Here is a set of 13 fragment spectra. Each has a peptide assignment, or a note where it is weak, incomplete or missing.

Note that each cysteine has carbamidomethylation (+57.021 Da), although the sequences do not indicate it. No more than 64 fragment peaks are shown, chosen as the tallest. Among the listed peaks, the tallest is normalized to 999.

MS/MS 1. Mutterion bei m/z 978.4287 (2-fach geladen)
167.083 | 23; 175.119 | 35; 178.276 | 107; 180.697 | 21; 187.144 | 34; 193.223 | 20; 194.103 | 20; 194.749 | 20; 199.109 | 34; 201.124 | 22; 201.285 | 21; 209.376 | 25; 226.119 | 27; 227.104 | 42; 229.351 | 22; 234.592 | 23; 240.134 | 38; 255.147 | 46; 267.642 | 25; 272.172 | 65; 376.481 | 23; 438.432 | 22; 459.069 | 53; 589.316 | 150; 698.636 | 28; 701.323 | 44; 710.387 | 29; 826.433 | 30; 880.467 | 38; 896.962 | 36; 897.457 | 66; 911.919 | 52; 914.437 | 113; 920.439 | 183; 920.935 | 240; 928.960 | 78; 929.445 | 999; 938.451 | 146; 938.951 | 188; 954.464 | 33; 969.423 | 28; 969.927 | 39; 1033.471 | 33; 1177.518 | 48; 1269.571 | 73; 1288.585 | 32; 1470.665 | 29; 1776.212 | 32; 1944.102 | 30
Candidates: unassigned
Observed mass: 1954.843 Da

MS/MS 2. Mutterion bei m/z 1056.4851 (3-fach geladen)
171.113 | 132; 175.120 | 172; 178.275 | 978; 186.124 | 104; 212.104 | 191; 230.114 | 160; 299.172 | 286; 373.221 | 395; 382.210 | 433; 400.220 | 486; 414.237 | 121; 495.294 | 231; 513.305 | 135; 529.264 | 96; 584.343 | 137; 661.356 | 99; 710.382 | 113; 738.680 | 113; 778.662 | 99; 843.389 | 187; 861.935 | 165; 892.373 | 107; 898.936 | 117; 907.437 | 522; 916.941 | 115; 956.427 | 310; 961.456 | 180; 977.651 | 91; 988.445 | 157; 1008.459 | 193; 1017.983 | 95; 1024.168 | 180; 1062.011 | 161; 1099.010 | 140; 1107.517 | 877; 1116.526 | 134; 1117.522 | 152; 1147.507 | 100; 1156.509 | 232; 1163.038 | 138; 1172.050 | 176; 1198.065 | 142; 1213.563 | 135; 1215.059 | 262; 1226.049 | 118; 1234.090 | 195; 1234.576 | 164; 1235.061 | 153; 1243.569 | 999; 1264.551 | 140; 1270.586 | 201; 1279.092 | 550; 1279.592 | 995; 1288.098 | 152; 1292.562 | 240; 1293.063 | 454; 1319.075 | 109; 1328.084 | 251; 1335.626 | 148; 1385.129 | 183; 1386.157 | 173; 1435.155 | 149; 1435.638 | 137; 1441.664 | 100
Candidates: none found
Observed mass: 3166.433 Da

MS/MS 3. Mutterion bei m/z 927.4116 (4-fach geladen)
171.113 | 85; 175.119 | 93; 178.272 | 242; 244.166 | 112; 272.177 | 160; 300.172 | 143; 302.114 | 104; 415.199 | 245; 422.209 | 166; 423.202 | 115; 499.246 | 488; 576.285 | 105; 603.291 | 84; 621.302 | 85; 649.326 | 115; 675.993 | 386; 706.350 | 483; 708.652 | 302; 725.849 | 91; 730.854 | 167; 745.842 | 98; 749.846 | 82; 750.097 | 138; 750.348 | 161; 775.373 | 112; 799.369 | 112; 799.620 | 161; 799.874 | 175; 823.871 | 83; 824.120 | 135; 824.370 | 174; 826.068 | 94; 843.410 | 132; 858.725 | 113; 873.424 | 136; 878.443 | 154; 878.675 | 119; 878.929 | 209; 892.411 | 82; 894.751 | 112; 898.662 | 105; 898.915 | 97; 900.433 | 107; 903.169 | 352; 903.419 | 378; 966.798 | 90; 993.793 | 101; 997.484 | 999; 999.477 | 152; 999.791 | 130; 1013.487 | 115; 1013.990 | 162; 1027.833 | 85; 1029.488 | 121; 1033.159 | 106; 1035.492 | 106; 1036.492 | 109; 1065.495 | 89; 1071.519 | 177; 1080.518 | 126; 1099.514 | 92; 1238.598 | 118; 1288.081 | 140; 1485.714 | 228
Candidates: no confident match
Observed mass: 3705.617 Da

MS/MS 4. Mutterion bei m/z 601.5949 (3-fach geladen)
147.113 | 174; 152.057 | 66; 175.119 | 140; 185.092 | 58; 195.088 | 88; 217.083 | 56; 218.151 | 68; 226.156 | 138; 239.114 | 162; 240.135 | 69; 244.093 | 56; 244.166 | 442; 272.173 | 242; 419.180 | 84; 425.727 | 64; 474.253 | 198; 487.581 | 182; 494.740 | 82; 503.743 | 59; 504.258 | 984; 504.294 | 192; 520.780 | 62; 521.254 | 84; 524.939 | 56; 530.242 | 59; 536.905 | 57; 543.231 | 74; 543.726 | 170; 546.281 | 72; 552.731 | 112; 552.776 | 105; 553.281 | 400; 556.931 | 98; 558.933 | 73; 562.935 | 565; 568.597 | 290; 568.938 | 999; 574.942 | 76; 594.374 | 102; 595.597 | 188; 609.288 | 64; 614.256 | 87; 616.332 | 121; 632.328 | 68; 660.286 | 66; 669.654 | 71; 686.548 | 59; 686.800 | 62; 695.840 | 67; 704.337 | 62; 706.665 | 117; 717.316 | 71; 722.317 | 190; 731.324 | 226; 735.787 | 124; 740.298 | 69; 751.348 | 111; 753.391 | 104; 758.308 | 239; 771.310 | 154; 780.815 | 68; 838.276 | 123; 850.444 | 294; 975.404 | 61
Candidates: {"EDGRSS(+79.97)SGPPHETAAPK": 0.50, "EDGRS(+79.97)SSGPPHETAAPK": 0.35, "EDGRSSS(+79.97)GPPHETAAPK": 0.10}
The doubt is over which residue is modified.
Observed mass: 1801.763 Da
Ion assignments under the best match: y1+ (147.113), y2+ (244.166), y6+ (616.332), y7+ (753.391), y8+ (850.444), y8++ (425.727), y9++ (474.253), y11++ (546.281), y14++ (751.348), y2-H2O+ (226.156), b6-H3PO4+ (614.256), b8-H3PO4+ (758.308), b8-H2O+ (838.276), b13-H3PO4++ (660.286), b14-H2O++ (735.787), b15-H3PO4++ (731.324), b15-H2O++ (771.310), a2+ (217.083), p-H3PO4+++ (568.938), p-H2O+++ (595.597), internal AAP (240.135)

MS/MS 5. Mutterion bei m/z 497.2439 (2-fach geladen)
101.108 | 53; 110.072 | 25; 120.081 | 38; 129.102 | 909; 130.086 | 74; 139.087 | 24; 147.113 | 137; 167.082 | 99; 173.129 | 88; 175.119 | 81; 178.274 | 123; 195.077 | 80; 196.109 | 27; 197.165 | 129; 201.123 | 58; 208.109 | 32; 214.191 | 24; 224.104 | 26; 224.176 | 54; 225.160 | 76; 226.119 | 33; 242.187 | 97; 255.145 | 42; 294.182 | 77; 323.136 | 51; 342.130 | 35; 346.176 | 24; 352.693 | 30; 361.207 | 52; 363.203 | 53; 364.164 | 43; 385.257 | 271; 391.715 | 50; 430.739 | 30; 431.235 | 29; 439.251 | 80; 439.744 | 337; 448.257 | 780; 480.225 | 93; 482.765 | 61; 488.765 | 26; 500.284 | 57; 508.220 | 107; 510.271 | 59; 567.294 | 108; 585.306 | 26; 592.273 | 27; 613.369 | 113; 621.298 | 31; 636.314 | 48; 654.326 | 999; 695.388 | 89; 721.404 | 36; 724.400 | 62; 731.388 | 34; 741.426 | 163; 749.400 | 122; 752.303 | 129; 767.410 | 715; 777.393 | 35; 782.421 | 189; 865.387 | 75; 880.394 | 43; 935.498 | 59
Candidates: {"KVAS(+79.97)AYFK": 0.99}
Modified residues: phosphorylation on S4
Cleavages seen: 3 of 7
Observed mass: 992.473 Da
Ion assignments: y1+ (147.113), y2+ (294.182), y7+ (865.387), y1-H2O+ (129.102), y1-NH3+ (130.086), y4-H2O+ (510.271), y7-H3PO4+ (767.410), b5-H3PO4+ (439.251), b7-H3PO4+ (749.400), a1+ (101.108), p-H3PO4++ (448.257), immonium F (120.081)

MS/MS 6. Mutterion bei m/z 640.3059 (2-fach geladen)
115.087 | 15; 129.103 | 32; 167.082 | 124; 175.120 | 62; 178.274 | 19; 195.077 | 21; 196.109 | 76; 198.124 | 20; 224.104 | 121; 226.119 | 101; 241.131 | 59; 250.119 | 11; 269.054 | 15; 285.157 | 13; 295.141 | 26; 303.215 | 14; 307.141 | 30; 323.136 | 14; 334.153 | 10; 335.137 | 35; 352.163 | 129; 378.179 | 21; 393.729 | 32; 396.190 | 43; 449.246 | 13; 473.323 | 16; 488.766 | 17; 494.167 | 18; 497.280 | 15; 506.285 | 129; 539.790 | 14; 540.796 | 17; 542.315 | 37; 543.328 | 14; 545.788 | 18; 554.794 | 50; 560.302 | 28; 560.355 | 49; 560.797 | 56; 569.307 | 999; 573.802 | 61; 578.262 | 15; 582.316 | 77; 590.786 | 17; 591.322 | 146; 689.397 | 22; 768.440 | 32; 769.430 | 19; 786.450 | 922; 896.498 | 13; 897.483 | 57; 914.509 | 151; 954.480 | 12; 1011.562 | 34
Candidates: {"TS(+79.97)PQPESGIKR": 0.95}
Modified residues: phosphorylation on S2
Cleavages seen: 8 of 10
Observed mass: 1278.597 Da
Ion assignments: y1+ (175.120), y2+ (303.215), y4+ (473.323), y5+ (560.355), y6+ (689.397), y7+ (786.450), y7++ (393.729), y8+ (914.509), y9+ (1011.562), y9++ (506.285), b2+ (269.054), b4+ (494.167), y5-NH3+ (543.328), y7-H2O+ (768.440), y7-NH3+ (769.430), y8-H2O+ (896.498), y8-NH3+ (897.483), y8-NH3++ (449.246), y9-H2O++ (497.280), y10-H3PO4++ (540.796), b4-H3PO4+ (396.190), p-H3PO4++ (591.322), internal PQ-CO (198.124), internal PQ (226.119)

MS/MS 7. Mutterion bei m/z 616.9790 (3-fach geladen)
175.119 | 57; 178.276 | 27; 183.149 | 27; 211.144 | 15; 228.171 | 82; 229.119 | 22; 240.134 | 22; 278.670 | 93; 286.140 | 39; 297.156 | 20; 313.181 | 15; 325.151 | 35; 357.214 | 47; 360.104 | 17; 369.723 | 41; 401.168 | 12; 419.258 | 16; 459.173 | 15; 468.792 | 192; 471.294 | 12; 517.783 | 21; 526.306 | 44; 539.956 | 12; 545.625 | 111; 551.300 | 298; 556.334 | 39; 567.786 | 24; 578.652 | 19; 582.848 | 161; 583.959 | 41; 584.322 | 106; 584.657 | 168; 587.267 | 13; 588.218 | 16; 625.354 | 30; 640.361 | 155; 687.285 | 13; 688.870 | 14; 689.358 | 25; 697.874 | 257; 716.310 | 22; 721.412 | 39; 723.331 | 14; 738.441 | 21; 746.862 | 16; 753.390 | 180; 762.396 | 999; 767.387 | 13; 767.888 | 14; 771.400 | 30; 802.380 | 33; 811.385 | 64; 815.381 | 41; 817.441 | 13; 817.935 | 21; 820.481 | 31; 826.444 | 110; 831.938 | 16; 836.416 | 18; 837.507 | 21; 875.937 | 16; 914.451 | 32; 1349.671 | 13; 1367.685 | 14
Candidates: {"VKEDDLDVVLS(+79.97)PQRR": 0.99}
Modified residues: phosphorylation on S11
Cleavages seen: 10 of 14
Observed mass: 1847.915 Da
Ion assignments: y1+ (175.119), y4+ (556.334), y4++ (278.670), y5+ (723.331), y6+ (836.416), y8++ (517.783), y12++ (746.862), y13++ (811.385), y14+++ (583.959), b2+ (228.171), b3+ (357.214), b5+ (587.267), b7+ (815.381), b8+ (914.451), y5-H3PO4+ (625.354), y5-H3PO4++ (313.181), y6-H3PO4+ (738.441), y6-H3PO4++ (369.723), y7-H3PO4+ (837.507), y7-H3PO4++ (419.258), y8-H3PO4++ (468.792), y9-H3PO4++ (526.306), y10-H3PO4++ (582.848), y11-H3PO4++ (640.361), y12-H3PO4++ (697.874), y13-H3PO4++ (762.396), y13-H2O++ (802.380), y14-H3PO4++ (826.444), b2-NH3+ (211.144), p-H3PO4+++ (584.322), internal DL (229.119), internal EDD (360.104), internal DDLD (459.173), p-H3PO4+++ isotope (584.657)

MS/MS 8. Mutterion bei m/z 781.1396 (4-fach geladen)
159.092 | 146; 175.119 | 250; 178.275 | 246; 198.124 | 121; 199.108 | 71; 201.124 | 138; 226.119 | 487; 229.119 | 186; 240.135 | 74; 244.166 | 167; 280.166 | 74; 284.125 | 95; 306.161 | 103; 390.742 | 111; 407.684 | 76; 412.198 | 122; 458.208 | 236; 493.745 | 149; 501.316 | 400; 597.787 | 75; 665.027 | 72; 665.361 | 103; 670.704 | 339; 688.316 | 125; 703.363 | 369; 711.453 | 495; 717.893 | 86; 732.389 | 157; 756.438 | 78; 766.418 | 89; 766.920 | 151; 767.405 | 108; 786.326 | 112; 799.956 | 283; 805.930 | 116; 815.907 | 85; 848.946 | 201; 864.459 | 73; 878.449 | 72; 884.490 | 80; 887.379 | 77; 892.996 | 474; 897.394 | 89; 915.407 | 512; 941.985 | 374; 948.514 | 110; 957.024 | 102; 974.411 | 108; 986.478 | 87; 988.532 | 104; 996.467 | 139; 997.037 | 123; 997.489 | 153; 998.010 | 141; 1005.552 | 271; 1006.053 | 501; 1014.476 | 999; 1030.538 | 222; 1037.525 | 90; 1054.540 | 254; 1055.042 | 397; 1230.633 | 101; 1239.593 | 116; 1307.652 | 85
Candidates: no peptide assigned
Observed mass: 3120.529 Da

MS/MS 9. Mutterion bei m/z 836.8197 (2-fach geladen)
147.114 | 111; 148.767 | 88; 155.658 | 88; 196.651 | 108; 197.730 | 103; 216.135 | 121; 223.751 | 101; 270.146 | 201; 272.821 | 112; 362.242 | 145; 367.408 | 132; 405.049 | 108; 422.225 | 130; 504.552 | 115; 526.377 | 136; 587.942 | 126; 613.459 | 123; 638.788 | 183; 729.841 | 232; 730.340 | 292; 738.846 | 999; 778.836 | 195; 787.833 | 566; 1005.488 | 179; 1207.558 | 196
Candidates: unidentified
Observed mass: 1671.625 Da

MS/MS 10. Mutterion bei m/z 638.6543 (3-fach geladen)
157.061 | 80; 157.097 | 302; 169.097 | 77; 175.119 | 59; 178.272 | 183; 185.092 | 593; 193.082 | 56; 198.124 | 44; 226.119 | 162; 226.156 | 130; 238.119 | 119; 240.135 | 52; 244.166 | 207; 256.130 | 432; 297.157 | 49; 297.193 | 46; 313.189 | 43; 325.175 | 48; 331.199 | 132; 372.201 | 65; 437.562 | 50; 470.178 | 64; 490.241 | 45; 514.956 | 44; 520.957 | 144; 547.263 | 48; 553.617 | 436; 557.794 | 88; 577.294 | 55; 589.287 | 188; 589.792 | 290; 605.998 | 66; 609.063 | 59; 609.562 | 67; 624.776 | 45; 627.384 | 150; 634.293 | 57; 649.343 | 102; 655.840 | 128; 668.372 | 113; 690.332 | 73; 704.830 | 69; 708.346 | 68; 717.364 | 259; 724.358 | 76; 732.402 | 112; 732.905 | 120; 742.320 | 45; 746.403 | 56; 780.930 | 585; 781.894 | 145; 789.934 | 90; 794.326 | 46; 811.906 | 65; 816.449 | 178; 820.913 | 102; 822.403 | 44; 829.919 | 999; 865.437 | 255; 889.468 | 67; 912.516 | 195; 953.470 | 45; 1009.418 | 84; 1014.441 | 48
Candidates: no reliable match
Observed mass: 1912.941 Da

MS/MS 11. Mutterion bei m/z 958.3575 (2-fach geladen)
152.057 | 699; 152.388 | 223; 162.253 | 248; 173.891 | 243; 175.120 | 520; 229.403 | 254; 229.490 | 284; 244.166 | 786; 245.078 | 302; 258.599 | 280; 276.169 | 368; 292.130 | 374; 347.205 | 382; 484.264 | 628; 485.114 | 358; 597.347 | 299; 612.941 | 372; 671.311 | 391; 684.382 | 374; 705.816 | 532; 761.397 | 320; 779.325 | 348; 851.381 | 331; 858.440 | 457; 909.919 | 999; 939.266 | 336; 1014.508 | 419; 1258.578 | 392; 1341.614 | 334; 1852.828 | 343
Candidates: {"AGYST(+79.97)DESS(+79.97)SSSLHATR": 0.55, "AGYS(+79.97)TDESS(+79.97)SSSLHATR": 0.20, "AGYST(+79.97)DES(+79.97)SSSSLHATR": 0.05, "AGYST(+79.97)DESSSS(+79.97)SLHATR": 0.05}
The doubt is over which residue is modified.
Observed mass: 1914.700 Da
Ion assignments under the best match: y1+ (175.120), y2+ (276.169), y3+ (347.205), y4+ (484.264), y5+ (597.347), y6+ (684.382), y8+ (858.440), b3+ (292.130), y10-H3PO4+ (1014.508), y12-H3PO4+ (1258.578)

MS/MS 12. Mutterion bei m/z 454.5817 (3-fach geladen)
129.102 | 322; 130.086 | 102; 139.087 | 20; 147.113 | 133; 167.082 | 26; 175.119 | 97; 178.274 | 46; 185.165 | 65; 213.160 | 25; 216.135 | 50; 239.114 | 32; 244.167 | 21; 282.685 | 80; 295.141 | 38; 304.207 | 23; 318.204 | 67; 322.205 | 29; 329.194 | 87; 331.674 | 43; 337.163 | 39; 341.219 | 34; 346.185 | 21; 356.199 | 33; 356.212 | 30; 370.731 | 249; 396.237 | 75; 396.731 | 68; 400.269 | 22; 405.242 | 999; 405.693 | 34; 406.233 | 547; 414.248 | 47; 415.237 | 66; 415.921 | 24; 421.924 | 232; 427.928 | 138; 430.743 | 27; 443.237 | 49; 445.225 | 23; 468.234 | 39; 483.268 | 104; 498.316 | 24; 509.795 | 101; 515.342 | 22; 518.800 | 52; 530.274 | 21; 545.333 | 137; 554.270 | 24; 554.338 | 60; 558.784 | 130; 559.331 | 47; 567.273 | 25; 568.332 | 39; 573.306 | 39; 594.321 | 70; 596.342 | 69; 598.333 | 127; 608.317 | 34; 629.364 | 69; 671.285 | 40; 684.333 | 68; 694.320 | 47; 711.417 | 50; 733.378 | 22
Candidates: unassigned
Observed mass: 1360.723 Da

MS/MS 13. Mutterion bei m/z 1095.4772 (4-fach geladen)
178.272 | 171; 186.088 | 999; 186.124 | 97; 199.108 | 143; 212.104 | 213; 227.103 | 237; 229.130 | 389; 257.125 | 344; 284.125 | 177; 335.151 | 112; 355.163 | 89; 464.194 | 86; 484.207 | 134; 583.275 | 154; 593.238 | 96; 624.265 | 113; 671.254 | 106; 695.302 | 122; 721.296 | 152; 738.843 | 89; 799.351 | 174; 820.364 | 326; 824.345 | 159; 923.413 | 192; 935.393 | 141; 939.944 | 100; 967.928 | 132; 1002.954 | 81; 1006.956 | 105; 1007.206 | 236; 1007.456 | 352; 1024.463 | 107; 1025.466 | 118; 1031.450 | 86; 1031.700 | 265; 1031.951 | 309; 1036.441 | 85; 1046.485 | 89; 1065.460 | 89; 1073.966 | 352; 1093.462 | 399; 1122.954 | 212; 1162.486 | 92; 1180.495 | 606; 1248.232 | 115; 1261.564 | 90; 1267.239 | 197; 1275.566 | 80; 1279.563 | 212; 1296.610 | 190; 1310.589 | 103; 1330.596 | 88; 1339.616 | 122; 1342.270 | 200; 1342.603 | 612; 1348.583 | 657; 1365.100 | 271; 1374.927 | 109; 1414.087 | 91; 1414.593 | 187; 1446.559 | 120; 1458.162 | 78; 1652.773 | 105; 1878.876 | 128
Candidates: {"GGAAPEGPNEAEVTSGKPEQEVPDAEEEKS(+79.97)VSGTDVQEECR": 0.95}
Modified residues: phosphorylation on S30
Cleavages seen: 15 of 40
Observed mass: 4377.880 Da
Ion assignments: y2+ (335.151), y3+ (464.194), y4+ (593.238), y5+ (721.296), y6+ (820.364), y7+ (935.393), y8+ (1036.441), y9+ (1093.462), y10+ (1180.495), y11+ (1279.563), y12+ (1446.559), y19++ (1122.954), y24++ (1414.087), y37+++ (1374.927), b3+ (186.088), b4+ (257.125), y11-H2O+ (1261.564), y12-H3PO4+ (1348.583), y13-H3PO4++ (738.843), y17-H3PO4++ (967.928), y19-H3PO4++ (1073.966), y24-H3PO4++ (1365.100), b29-H2O++ (1458.162), a4+ (229.130), internal GK (186.124), internal PE-CO (199.108), internal PN (212.104), internal PE (227.103), internal PEG (284.125), internal PEQ (355.163), internal PEQE (484.207), internal PEQEV (583.275), internal PEGPNE (624.265), internal PDAEEE (671.254), y24++ isotope (1414.593)

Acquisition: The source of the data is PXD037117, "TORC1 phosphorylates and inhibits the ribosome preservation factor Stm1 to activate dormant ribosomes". The study's record names Saccharomyces cerevisiae and Homo sapiens. MS used: Orbitrap Fusion Lumos.